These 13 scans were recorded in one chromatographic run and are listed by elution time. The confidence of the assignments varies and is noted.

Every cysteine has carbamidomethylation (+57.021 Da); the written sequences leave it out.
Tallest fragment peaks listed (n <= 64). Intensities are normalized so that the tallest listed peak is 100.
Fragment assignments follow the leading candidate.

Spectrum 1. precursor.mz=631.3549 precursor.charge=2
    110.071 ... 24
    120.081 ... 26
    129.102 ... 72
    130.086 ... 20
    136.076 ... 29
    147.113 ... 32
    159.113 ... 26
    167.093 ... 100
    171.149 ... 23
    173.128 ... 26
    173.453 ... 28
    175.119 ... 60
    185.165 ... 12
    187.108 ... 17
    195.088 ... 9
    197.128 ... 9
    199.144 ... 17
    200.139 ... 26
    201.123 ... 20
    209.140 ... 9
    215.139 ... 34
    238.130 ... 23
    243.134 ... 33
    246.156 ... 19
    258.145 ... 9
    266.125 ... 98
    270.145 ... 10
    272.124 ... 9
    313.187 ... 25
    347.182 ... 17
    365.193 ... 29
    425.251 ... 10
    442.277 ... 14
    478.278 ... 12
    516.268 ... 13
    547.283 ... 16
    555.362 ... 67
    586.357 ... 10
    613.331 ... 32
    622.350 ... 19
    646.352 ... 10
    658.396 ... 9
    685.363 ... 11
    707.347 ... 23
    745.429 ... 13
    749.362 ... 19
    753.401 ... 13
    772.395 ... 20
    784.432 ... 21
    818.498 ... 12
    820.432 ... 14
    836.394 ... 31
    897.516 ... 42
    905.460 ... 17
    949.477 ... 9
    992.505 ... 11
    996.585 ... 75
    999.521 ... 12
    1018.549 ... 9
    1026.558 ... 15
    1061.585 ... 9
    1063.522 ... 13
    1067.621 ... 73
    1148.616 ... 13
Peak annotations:
| m/z | ion |
|---|---|
| 147.113 | y1 |
| 818.498 | y8 |
| 1061.585 | y10 |
| 1148.616 | y11 |
| 201.123 | b2 |
| 129.102 | y1-H2O |
| 130.086 | y1-NH3 |
| 173.128 | a2 |
| 622.350 | p-H2O(2+) |
Suggested sequence: ISDQSGTSLILK [more likely than not]

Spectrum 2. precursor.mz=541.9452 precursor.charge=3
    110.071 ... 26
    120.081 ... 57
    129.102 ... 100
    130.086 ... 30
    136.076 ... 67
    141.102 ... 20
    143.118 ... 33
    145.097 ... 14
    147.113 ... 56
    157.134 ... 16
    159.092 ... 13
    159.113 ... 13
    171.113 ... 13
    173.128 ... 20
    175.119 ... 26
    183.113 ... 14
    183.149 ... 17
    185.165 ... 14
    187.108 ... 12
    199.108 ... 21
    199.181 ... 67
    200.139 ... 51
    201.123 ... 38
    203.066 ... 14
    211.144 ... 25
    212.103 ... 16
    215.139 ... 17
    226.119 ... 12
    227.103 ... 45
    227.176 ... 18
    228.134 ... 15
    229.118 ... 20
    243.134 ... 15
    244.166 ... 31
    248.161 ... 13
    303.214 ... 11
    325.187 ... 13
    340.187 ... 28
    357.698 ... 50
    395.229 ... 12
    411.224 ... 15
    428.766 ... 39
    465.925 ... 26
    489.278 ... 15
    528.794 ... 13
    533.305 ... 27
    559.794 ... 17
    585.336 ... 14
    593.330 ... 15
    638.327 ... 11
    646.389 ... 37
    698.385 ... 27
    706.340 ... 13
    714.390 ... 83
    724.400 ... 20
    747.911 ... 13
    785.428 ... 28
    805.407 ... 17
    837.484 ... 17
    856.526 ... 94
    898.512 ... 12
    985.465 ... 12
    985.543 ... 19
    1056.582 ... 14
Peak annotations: nothing assigned
Suggested sequence: unidentified

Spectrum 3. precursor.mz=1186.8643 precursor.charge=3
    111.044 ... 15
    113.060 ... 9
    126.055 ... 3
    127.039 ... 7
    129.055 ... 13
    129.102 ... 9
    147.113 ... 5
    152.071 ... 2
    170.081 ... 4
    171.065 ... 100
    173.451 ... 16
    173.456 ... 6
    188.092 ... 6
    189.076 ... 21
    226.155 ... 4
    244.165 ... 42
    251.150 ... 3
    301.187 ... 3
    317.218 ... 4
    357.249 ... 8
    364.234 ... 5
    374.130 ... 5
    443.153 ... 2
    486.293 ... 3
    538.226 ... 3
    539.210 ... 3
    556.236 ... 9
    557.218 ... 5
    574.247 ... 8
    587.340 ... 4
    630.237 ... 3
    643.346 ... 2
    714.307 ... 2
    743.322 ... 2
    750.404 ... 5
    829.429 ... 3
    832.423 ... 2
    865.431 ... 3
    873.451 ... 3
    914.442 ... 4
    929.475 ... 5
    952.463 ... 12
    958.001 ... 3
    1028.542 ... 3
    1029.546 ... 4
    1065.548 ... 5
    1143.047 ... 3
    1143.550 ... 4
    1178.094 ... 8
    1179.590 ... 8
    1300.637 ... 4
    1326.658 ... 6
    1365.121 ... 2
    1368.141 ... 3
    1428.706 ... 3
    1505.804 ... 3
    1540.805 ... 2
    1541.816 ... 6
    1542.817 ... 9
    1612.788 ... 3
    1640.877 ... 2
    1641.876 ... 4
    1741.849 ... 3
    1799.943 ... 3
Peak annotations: nothing assigned
Suggested sequence: no reliable match

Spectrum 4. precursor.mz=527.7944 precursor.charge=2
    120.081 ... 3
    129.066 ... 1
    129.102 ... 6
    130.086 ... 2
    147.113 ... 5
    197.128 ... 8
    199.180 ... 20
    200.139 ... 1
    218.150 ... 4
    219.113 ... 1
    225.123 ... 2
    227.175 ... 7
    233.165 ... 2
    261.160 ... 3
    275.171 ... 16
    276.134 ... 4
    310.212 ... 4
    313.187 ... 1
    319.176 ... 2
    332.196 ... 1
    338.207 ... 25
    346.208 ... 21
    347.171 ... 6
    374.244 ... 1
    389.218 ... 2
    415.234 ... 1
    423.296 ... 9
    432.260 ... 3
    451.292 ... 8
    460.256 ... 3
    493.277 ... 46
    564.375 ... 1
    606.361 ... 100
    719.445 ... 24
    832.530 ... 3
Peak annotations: nothing assigned
Suggested sequence: unknown

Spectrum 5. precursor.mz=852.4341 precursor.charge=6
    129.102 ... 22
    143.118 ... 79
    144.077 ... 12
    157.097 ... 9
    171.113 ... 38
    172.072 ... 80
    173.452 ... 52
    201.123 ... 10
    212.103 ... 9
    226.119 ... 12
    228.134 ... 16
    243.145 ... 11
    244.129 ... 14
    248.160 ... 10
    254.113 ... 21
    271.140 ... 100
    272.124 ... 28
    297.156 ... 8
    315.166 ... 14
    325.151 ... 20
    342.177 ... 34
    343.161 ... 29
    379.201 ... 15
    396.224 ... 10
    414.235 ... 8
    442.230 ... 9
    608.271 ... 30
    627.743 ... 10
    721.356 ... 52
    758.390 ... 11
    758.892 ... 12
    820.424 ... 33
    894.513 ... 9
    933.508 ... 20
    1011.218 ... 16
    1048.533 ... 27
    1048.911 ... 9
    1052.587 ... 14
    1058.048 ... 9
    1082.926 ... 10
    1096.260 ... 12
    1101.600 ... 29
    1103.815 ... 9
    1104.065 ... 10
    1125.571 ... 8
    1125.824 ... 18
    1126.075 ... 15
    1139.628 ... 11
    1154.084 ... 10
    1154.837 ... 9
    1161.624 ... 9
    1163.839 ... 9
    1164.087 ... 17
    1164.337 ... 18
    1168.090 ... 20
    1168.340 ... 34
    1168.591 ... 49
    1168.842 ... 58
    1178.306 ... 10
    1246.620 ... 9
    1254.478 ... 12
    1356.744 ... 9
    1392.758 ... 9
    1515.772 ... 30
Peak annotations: nothing assigned
Suggested sequence: unassigned

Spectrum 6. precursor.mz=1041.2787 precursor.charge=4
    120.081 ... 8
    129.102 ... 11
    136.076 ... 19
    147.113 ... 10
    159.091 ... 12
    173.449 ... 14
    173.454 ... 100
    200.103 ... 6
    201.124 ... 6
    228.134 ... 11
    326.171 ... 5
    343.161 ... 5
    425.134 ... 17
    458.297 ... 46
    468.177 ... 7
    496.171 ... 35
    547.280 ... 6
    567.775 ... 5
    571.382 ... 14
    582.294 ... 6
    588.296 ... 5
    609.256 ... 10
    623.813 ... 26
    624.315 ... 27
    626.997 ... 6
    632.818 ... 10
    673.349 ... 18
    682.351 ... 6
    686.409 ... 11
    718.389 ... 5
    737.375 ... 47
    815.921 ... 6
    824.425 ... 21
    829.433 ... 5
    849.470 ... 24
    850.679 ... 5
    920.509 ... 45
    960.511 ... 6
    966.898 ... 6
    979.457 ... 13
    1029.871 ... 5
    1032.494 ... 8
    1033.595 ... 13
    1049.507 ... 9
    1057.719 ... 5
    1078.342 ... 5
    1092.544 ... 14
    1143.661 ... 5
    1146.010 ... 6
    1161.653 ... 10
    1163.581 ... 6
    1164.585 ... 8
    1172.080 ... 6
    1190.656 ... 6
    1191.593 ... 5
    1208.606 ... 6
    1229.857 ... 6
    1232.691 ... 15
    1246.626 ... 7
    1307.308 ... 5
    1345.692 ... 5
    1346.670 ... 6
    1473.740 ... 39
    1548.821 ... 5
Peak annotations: nothing assigned
Suggested sequence: no peptide assigned

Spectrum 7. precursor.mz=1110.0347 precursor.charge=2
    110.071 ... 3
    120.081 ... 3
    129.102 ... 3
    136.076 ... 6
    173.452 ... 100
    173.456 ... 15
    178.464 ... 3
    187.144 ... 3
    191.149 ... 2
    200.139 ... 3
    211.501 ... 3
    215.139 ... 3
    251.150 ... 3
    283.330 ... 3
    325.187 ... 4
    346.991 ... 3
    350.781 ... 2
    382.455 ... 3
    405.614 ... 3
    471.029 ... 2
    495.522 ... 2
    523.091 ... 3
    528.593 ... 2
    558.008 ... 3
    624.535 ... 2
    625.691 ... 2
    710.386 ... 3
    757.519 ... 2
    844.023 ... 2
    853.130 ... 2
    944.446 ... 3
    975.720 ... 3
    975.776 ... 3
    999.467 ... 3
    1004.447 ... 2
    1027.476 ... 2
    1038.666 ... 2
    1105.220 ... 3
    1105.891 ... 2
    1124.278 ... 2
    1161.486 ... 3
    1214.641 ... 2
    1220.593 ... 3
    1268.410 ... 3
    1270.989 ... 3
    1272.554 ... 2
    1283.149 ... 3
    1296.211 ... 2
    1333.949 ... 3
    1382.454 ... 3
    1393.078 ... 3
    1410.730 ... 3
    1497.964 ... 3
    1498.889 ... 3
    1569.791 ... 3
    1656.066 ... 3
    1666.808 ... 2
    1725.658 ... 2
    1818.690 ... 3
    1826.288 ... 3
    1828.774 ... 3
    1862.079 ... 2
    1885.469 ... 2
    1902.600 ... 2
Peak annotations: nothing assigned
Suggested sequence: unassigned

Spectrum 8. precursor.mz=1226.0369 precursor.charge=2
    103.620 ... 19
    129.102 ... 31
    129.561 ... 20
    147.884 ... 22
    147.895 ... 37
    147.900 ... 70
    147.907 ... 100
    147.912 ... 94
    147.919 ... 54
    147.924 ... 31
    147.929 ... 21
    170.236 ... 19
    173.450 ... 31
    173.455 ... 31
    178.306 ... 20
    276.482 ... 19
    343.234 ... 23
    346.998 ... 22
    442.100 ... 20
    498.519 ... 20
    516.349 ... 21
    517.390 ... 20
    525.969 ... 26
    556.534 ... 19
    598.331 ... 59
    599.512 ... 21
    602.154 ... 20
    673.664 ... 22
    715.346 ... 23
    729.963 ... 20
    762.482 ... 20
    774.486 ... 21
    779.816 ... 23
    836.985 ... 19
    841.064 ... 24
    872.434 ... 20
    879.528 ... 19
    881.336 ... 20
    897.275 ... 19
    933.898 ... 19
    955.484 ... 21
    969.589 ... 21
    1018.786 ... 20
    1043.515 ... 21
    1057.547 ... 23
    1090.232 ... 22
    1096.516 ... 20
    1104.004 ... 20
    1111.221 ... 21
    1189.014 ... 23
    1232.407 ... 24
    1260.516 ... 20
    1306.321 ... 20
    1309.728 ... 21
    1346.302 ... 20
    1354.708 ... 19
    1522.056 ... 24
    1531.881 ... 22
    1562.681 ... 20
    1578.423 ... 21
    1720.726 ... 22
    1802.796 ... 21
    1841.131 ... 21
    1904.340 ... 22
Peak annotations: nothing assigned
Suggested sequence: unknown

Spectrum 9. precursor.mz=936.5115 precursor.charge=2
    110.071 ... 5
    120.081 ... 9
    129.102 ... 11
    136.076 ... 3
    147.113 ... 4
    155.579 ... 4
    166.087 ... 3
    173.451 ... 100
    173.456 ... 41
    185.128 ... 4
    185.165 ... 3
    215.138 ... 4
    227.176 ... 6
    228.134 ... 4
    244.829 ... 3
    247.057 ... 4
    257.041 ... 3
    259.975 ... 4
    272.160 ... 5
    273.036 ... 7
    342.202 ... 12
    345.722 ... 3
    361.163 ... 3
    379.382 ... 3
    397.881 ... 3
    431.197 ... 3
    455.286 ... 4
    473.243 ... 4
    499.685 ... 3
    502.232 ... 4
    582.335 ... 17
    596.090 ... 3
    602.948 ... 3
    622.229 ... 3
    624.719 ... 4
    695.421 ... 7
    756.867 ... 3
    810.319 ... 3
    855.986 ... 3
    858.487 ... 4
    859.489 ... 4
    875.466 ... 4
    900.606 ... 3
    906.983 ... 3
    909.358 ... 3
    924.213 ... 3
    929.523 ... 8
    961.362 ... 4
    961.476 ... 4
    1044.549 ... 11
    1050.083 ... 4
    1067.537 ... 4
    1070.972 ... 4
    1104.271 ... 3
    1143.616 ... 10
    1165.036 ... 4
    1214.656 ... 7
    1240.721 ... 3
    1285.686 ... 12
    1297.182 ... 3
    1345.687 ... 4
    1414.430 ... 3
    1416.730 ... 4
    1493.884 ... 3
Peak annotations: nothing assigned
Suggested sequence: unidentified

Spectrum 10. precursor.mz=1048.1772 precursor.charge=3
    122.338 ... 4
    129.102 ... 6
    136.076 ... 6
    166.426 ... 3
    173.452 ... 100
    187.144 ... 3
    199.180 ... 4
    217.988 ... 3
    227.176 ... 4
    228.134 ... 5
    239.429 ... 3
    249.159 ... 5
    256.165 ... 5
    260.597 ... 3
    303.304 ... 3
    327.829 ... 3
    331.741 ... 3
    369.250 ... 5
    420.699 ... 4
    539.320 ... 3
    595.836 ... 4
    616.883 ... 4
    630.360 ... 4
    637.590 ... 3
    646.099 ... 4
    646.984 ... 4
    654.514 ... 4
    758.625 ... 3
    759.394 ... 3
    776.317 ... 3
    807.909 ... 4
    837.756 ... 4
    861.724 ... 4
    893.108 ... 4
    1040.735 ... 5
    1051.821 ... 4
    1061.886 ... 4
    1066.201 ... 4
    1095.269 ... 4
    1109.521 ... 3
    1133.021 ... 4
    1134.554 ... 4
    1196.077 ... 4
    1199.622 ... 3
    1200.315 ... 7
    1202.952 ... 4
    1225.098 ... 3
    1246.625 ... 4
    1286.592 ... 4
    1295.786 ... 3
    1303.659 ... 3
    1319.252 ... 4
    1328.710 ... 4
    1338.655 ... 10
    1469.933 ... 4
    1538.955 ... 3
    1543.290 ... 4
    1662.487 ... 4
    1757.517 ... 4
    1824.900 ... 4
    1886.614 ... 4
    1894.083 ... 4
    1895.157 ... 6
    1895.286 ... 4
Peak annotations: nothing assigned
Suggested sequence: unknown

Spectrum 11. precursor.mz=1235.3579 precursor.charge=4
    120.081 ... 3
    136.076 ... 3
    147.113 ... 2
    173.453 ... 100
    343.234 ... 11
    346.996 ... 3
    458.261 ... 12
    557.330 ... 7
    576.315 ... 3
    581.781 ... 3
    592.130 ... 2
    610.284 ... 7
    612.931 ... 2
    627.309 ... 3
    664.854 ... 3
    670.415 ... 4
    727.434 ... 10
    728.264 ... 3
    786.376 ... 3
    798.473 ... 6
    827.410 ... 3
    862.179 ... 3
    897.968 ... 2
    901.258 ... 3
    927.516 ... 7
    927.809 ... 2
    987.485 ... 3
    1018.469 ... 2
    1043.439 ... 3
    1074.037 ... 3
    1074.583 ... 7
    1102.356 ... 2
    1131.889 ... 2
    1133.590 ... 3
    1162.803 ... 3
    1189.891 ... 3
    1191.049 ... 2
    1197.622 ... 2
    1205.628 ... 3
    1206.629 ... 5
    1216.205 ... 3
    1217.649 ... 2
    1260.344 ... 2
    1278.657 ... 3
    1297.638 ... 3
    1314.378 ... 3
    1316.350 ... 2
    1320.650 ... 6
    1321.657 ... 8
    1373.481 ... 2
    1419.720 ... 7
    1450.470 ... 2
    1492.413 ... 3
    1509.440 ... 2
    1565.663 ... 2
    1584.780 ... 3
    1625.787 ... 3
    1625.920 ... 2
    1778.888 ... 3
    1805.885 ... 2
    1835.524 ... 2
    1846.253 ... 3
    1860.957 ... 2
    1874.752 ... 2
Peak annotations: nothing assigned
Suggested sequence: not identified

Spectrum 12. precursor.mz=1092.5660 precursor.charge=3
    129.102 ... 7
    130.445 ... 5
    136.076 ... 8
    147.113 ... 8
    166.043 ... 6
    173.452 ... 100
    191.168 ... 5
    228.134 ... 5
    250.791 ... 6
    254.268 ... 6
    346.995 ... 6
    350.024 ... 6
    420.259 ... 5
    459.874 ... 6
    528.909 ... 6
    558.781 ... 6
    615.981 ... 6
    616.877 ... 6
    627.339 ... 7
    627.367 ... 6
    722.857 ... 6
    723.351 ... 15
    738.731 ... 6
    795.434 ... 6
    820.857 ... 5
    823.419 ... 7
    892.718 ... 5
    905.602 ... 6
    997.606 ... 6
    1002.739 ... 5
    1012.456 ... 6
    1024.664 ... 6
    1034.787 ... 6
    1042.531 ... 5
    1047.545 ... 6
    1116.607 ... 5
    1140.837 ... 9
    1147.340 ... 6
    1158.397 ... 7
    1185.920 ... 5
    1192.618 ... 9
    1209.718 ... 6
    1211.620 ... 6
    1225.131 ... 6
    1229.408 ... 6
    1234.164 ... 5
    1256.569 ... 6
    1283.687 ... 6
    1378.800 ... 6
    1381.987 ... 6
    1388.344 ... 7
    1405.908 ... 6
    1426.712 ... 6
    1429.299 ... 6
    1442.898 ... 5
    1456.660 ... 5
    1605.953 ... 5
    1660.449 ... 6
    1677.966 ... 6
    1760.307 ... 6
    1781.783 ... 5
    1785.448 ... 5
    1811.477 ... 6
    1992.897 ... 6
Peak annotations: nothing assigned
Suggested sequence: none found

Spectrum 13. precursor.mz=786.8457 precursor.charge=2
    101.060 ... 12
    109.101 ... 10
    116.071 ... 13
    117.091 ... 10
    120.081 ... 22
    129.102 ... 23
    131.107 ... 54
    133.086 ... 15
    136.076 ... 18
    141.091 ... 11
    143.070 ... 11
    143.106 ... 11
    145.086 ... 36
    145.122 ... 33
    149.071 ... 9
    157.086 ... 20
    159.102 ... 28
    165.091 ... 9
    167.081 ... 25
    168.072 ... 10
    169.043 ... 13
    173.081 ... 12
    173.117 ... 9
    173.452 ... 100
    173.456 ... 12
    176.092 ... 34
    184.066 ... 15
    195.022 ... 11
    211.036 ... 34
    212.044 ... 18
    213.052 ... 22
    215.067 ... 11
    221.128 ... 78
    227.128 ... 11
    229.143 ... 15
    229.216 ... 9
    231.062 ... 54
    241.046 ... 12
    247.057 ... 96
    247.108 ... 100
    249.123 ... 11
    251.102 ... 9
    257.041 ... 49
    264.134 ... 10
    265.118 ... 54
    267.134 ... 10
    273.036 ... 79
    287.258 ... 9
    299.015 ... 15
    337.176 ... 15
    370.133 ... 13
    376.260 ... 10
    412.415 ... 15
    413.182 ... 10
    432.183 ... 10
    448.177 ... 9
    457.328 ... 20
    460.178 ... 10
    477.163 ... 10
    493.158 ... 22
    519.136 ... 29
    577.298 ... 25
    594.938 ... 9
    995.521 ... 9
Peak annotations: nothing assigned
Suggested sequence: unknown

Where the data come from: Species listed for the study: Sulfurospirillum multivorans and Sulfurospirillum cavolei NBRC 109482. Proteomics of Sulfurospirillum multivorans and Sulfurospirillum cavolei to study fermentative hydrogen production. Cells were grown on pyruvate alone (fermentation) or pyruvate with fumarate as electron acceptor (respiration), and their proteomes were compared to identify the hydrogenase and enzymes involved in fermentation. The sample: material: cells; extract: crude extract, short SDS gel cleanup. Enzyme used for proteolysis: trypsin. MS instrument: Orbitrap Fusion | fragmentation: HCD.